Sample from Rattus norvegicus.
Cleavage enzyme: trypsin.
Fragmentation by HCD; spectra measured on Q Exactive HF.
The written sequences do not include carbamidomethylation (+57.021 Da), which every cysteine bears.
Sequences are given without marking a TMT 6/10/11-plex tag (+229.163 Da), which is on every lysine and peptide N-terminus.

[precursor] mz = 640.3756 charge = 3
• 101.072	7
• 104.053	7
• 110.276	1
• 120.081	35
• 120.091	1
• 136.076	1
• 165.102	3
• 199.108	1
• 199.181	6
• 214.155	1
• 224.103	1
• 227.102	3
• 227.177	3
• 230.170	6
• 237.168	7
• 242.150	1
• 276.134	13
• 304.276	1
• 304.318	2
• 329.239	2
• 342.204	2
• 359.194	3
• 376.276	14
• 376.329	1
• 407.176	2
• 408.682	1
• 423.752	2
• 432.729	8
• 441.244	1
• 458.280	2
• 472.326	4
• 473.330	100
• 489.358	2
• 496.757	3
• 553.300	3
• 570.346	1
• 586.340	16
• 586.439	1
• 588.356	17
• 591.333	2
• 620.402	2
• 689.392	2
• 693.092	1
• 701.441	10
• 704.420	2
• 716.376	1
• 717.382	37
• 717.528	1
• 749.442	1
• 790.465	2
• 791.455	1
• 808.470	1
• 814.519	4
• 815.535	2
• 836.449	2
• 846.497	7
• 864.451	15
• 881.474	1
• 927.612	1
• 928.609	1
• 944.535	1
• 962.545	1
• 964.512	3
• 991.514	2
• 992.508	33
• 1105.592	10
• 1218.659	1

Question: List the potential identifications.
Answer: VEQMFQILLDPK
How sure: secure

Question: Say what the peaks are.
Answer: y2+ (473.330) | b4+ (717.382) | imm. F (120.081) | b6+ (992.508) | y3+ (588.356) | b3+ (586.340) | b5+ (864.451) | y1+ (376.276) | int. FQ (276.134) | b7+ (1105.592) | y4+ (701.441) | imm. Q (101.072) | imm. M (104.053) | y2++ (237.168) | int. IL-CO (199.181) | whole tag (230.170) | y5+ (814.519) | int. IL (227.177) | a6+ (964.512) | b2+ (458.280) | int. LLD (342.204) | b1+ (329.239) | a5+ (836.449) | int. QMF (407.176) | y3-H2O+ (570.346) | int. QI-CO (214.155) | int. QI (242.150) | y6+ iso1 (928.609) | y6+ (927.612)

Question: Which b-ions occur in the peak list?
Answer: b1, b2, b3, b4, b5, b6 and b7.

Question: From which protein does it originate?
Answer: Protein unc-45 homolog A (Unc45a, Q32PZ3), residues 153 to 164 (not unique: other genes encoding it, 1).

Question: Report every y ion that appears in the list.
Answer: y1, y2, y3, y4, y5 and y6.